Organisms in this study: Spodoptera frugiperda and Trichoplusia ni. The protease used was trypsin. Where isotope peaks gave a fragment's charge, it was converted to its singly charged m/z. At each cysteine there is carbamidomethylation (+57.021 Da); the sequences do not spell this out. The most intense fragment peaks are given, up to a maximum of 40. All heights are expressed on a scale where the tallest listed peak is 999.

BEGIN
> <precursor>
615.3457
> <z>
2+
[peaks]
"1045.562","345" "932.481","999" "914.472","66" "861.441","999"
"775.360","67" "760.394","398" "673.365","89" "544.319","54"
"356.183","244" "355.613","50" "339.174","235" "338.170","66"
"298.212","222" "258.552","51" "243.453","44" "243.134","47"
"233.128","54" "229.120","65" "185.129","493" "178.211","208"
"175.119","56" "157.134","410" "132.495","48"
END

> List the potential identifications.
ALLATSEQQLR (firm)

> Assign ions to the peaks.
175.119 y1, 544.319 y4, 673.365 y5, 760.394 y6, 861.441 y7, 932.481 y8, 1045.562 y9, 185.129 b2, 298.212 b3, 914.472 y8-18, 157.134 a2

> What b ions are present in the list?
b2 and b3.